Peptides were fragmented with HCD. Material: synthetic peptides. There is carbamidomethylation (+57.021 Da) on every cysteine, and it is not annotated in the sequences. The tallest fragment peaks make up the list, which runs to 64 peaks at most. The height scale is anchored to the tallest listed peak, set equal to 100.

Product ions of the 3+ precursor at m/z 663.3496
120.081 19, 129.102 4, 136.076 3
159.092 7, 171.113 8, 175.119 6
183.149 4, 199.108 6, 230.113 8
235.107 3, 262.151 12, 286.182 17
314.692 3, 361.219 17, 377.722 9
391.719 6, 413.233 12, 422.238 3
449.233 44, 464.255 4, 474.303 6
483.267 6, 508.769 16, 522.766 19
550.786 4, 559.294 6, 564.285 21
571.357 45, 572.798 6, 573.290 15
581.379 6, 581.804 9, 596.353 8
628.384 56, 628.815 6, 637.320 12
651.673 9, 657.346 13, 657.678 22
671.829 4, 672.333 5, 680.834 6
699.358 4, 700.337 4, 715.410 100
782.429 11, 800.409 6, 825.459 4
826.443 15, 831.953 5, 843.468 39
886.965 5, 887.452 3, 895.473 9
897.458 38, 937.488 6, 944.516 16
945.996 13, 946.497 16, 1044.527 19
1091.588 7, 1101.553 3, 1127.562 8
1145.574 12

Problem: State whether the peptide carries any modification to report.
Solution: Negative.

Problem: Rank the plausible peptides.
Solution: PTQRLWDFTQSGPIVSR
Estimated confidence: confident

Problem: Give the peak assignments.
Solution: y1 at 175.12, y2 at 262.15, y3 at 361.22, y4 at 474.30, y5 at 571.36, y5 2+ at 286.18, y6 at 628.38, y6 2+ at 314.69, y7 at 715.41, y8 at 843.47, y8 2+ at 422.24, y9 at 944.52, y10 at 1091.59, y15 2+ at 895.47, y16 2+ at 946.00, b2 at 199.11, b4 at 483.27, b5 at 596.35, b6 at 782.43, b6 2+ at 391.72, b7 at 897.46, b7 2+ at 449.23, b8 at 1044.53, b8 2+ at 522.77, b9 at 1145.57, b9 2+ at 573.29, b10 2+ at 637.32, b11 2+ at 680.83, y8-H2O at 825.46, y8-NH3 at 826.44, y8-H2O 2+ at 413.23, y15-NH3 2+ at 886.97, y16-NH3 2+ at 937.49, b9-H2O at 1127.56, b9-H2O 2+ at 564.29, b11-H2O 2+ at 671.83, b12-H2O 2+ at 700.34, a2 at 171.11, p-H2O 3+ at 657.35, p-NH3 3+ at 657.68, internal TQ at 230.11, F immonium at 120.08, W immonium at 159.09, b11-H2O 2+ iso1 at 672.33, y16 2+ iso1 at 946.50

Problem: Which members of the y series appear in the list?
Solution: y1, y2, y3, y4, y5, y6, y7, y8, y9, y10, y15 and y16.

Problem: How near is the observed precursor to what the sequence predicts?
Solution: The calculated m/z comes out at 663.3498, for an error of -0.3 ppm.

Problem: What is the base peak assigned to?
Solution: Identity of m/z 715.410: y7 - the last 7 residues (SGPIVSR), charge 1+.

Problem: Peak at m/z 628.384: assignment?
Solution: The peak at m/z 628.384 comes from y6, that is, the last 6 residues (GPIVSR), charge 1+.